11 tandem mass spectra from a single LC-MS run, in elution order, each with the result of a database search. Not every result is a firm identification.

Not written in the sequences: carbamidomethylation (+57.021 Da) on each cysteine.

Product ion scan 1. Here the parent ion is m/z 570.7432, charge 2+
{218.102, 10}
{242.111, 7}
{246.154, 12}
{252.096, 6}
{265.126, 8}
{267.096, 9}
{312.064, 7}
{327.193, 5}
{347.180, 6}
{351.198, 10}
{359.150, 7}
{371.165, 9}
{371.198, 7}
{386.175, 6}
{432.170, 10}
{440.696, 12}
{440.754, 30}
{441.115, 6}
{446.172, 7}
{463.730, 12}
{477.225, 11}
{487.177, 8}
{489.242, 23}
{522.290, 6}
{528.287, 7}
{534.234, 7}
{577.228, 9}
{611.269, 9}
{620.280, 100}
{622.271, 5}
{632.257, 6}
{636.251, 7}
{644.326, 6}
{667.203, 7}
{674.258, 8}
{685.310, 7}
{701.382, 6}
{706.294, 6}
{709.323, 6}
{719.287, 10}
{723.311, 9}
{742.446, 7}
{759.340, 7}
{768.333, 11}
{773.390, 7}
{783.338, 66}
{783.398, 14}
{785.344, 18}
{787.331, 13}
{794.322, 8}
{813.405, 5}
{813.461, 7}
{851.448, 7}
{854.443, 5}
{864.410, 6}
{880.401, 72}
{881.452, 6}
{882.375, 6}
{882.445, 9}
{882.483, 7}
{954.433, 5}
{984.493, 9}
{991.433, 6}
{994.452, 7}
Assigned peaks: 246.154 [y2 +AR], 489.242 [y4 +EN], 620.280 [y5 +M], 783.338 [y6 +Y], 880.401 [y7 +P], 440.696 [y7^2], 991.433 [y8-H2O]
Suggested sequence: MEPYMENAR
Estimated probability: 98%
Modified residues: none

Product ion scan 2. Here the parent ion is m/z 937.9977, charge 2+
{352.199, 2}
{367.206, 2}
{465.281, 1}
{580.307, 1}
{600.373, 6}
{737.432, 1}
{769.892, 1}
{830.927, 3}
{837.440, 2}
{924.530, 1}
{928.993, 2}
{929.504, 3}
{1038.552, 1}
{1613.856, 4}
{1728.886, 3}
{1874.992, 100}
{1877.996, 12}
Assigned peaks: 600.373 [y5], 737.432 [y6 +H], 1038.552 [y9 +DSV], 830.927 [y15^2], 352.199 [b3 +TLH], 465.281 [b4 +L], 580.307 [b5 +D], 837.440 [b8 +GSI], 1613.856 [b15], 1728.886 [b16 +D], 928.993 [parent-H2O^2], 929.504 [parent-NH3^2], 1874.992 [parent]
Suggested sequence: TLHLDGSIDSVHPIKDK
Estimated probability: 99%
Modified residues: none

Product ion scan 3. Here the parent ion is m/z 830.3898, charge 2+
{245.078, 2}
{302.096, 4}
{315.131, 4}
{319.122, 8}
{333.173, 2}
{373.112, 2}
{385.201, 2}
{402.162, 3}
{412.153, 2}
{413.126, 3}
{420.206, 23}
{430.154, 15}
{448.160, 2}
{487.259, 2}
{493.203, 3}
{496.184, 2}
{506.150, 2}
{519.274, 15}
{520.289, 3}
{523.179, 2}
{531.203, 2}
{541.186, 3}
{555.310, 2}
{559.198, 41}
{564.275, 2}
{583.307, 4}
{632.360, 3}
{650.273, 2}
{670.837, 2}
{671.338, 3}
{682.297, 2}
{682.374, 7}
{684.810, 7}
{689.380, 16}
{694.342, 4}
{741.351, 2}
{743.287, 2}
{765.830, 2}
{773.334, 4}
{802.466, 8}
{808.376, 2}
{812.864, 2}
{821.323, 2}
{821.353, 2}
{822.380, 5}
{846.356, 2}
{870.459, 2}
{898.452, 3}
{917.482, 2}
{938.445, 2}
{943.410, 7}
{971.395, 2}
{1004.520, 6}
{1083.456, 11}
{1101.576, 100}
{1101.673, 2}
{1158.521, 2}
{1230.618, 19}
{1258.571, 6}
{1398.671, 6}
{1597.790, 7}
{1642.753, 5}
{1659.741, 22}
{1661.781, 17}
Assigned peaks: 333.173 [y3 +EGK], 420.206 [y4 +S], 519.274 [y5 +V], 632.360 [y6 +L], 689.380 [y7 +G], 802.466 [y8 +L], 917.482 [y9 +D], 1004.520 [y10 +S], 1101.576 [y11 +P], 1230.618 [y12 +E], 245.078 [b2 +DE], 302.096 [b3 +G], 430.154 [b4 +Q], 559.198 [b5 +E], 743.287 [b7 +PS], 971.395 [b9 +DL], 670.837 [y13-H2O^2], 671.338 [y13-NH3^2], 1398.671 [y14-NH3], 413.126 [b4-NH3], 541.186 [b5-H2O], 402.162 [a4], 531.203 [a5], 315.131 [EGQ internal], 583.307 [PSDLGL internal]
Suggested sequence: DEGQEPSDLGLVSEGK
Estimated probability: 99%
Modified residues: none

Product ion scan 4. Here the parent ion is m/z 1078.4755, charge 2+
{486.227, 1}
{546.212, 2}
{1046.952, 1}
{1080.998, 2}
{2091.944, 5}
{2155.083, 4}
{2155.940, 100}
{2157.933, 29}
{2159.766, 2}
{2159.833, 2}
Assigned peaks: 546.212 [b4], 2155.940 [parent]
Suggested sequence: NYMHIGIDAAELQM[+15.9949]GDSM[+15.9949]K
Estimated probability: 55%

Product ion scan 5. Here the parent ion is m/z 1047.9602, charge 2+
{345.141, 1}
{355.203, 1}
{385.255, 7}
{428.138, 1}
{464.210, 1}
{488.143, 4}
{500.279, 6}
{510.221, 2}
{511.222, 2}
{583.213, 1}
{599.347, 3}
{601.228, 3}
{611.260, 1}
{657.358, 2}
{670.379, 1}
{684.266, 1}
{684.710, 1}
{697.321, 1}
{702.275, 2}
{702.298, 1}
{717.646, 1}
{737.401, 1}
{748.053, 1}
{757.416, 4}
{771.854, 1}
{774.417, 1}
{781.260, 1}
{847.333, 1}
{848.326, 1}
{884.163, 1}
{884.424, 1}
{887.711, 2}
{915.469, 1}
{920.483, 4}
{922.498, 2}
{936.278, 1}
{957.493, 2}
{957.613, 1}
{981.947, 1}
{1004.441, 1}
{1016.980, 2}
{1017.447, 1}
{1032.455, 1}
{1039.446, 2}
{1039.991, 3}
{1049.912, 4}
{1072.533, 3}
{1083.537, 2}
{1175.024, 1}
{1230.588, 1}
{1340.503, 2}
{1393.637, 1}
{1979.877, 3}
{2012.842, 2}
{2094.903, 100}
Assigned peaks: 385.255 [y3 +PIR], 500.279 [y4 +D], 599.347 [y5 +V], 670.379 [y6 +A], 757.416 [y7 +S], 920.483 [y8 +Y], 1083.537 [y9 +Y], 1230.588 [y10 +M[+15.9949]], 1393.637 [y11 +Y], 697.321 [y11^2], 1979.877 [y16], 488.143 [b4], 601.228 [b5 +I], 702.275 [b6 +T], 583.213 [b5-H2O], 684.266 [b6-H2O], 847.333 [b7-H2O], 1039.446 [parent-NH3^2], 2094.903 [parent]
Suggested sequence: DPDCITYM[+15.9949]YYSAVDPIR
Estimated probability: 99%
Modified residues: oxidation on M8

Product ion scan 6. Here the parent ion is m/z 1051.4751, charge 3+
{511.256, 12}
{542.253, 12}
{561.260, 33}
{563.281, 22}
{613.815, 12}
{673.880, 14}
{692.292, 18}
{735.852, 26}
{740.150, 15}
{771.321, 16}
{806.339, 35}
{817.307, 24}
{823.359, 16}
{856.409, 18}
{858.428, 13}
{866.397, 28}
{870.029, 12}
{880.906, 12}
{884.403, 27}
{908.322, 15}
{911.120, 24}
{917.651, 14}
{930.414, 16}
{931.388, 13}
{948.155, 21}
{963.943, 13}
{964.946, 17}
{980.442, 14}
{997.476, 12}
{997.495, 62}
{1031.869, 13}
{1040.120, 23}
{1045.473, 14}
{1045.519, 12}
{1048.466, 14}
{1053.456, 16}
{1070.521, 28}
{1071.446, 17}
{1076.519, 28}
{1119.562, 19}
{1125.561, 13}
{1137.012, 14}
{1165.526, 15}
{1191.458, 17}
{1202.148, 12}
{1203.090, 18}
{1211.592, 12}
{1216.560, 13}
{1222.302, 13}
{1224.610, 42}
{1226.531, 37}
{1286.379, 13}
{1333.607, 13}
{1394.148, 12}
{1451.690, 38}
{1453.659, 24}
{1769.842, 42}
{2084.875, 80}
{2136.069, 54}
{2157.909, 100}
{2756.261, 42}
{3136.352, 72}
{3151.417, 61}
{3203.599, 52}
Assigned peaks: 561.260 [y5], 692.292 [y6 +M], 806.339 [y7 +N], 1226.531 [y10 +FCL], 2084.875 [y18], 771.321 [b8], 884.403 [b9 +I], 997.495 [b10 +I], 1125.561 [b12 +AG], 1224.610 [b13 +V], 866.397 [b9-H2O], 1451.690 [b15-H2O], 856.409 [a9], 1045.473 [parent-H2O^3]
Suggested sequence: QVDAGGDQIIAGVNMNDDIFCLNMDANNK
Estimated probability: 90%
Modified residues: only the fixed ones

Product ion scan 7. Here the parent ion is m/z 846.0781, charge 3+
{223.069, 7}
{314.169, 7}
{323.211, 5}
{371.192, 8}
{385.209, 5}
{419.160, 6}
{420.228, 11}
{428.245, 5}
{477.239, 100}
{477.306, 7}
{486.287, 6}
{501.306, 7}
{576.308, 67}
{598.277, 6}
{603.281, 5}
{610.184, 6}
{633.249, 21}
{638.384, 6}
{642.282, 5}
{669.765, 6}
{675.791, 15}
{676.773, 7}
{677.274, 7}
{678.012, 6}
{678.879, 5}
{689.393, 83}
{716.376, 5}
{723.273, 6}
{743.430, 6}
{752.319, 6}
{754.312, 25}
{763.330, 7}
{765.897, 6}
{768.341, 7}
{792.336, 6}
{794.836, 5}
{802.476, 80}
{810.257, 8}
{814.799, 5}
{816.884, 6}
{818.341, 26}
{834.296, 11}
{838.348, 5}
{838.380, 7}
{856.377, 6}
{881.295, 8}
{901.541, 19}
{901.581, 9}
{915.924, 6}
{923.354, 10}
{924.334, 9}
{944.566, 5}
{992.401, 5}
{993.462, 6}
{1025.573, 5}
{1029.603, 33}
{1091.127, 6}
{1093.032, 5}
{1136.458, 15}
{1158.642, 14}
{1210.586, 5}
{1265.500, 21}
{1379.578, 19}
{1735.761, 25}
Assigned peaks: 477.239 [y5], 576.308 [y6 +V], 689.393 [y7 +L], 802.476 [y8 +I], 901.541 [y9 +V], 1029.603 [y10 +Q], 1158.642 [y11 +E], 314.169 [b3 +EAL], 385.209 [b4 +A], 1136.458 [b11], 1265.500 [b12 +E], 856.377 [b9-H2O], 371.192 [IEQ internal], 419.160 [AEMS internal]
Suggested sequence: EALAAAEMSM[+15.9949]DEIEQVILVGGSTR
Estimated probability: 60%
Next best: EALAAAEM[+15.9949]SMDEIEQVILVGGSTR, probability 40%
The peaks do not settle the modification site.

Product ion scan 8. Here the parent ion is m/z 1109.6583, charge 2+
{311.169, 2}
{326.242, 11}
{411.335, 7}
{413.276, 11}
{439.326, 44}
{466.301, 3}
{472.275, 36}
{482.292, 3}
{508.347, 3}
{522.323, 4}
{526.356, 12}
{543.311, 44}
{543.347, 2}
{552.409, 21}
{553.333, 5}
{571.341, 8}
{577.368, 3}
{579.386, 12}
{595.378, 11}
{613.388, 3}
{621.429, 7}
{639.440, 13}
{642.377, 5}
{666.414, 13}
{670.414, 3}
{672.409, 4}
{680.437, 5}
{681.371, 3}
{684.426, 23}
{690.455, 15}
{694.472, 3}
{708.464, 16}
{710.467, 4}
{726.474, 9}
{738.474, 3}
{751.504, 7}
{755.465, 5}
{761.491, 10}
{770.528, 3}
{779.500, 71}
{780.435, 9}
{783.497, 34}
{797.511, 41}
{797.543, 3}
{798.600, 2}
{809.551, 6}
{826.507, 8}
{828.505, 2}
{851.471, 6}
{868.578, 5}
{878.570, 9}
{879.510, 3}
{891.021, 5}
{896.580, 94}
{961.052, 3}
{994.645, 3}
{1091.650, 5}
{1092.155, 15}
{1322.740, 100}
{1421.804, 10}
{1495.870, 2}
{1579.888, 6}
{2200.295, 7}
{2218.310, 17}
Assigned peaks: 472.275 [y4], 543.311 [y5 +A], 642.377 [y6 +V], 755.465 [y7 +L], 826.507 [y8 +A], 1322.740 [y12], 1421.804 [y13 +V], 1579.888 [y15 +SA], 326.242 [b3 +IVL], 439.326 [b4 +I], 552.409 [b5 +L], 639.440 [b6 +S], 726.474 [b7 +S], 797.511 [b8 +A], 896.580 [b9 +V], 621.429 [b6-H2O], 708.464 [b7-H2O], 779.500 [b8-H2O], 878.570 [b9-H2O], 868.578 [a9], 2218.310 [parent], 311.169 [PVN internal], 681.371 [PVNWAL internal]
Suggested sequence: IVLILSSAVPVNWALVAPEVK
Estimated probability: 99%
Modified residues: none

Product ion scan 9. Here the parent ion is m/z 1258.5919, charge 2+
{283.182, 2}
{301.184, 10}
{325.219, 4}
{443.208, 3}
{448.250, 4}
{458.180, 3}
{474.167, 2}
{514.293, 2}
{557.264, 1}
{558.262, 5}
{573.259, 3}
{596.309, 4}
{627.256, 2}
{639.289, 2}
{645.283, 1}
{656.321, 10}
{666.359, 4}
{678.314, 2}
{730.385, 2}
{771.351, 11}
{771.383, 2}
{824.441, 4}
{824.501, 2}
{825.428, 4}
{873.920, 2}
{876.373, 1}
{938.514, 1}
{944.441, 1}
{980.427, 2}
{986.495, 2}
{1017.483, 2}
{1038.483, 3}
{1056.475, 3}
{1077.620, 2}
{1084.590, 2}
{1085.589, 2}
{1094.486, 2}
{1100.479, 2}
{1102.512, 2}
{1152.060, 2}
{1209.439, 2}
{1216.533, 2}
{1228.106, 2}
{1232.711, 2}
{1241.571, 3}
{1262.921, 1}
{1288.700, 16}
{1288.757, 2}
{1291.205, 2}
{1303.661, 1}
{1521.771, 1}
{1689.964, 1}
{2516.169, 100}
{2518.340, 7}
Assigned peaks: 301.184 [y3 +PGK], 448.250 [y4 +F], 666.359 [y6 +AF], 824.441 [y8 +SA], 1084.590 [y10 +FI], 443.208 [b4], 557.264 [b5 +N], 656.321 [b6 +V], 771.351 [b7 +D], 639.289 [b6-NH3], 2516.169 [parent], 1085.589 [y10 isotope]
Suggested sequence: DVVENVDPQSMAM[+15.9949]FISAAFFPGK
Estimated probability: 45%
Next best: DVVENVDPQSM[+15.9949]AMFISAAFFPGK, probability 40%
The peaks do not settle the modification site.

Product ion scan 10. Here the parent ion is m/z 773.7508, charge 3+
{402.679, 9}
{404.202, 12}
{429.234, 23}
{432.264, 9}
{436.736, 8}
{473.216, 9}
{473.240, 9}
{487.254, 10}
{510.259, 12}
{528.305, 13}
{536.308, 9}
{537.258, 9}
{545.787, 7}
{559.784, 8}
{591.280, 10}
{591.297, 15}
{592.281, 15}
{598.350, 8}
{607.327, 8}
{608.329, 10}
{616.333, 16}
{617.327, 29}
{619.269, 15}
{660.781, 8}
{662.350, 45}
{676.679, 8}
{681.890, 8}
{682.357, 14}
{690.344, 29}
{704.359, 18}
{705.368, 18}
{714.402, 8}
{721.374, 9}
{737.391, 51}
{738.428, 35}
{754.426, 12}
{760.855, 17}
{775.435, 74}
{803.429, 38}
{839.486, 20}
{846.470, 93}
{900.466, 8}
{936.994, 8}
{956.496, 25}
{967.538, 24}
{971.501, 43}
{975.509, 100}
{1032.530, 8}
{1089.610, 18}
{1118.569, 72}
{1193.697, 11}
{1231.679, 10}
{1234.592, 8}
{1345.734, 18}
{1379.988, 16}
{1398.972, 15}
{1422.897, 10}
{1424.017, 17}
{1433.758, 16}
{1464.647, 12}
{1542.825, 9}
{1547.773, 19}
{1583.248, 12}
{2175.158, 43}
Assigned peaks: 432.264 [y3 +WVK], 662.350 [y5 +ET], 775.435 [y6 +L], 846.470 [y7 +A], 975.509 [y8 +E], 429.234 [b4], 528.305 [b5 +V], 900.466 [b8 +KDE], 971.501 [b9 +A], 1118.569 [b10 +F], 559.784 [b10^2], 616.333 [b11^2 +L], 737.391 [b13^2 +LE], 936.994 [y16-H2O^2], 607.327 [b11-H2O^2]
Suggested sequence: SDLIVKDEAFLLEALETWVK
Estimated probability: 99%
Modified residues: none

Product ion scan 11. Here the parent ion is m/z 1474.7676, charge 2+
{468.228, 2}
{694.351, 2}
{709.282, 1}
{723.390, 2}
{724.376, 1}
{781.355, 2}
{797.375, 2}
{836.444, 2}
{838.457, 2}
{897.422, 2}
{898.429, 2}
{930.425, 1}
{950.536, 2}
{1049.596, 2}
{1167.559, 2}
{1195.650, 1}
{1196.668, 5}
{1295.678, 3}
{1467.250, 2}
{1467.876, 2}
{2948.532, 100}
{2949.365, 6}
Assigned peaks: 836.444 [y7], 1195.650 [y10 +FVL], 797.375 [b9-H2O], 897.422 [b10-NH3], 1167.559 [b13-NH3], 2948.532 [parent]
Suggested sequence: QIDAGSGSVVGVNNLNEVFVLIDNVFTK
Estimated probability: 60%

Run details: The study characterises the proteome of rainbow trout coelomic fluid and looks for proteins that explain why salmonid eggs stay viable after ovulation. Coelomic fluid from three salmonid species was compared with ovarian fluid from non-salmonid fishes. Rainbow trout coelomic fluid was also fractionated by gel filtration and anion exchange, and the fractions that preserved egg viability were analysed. Protease: trypsin. Which instrument? timsTOF Pro.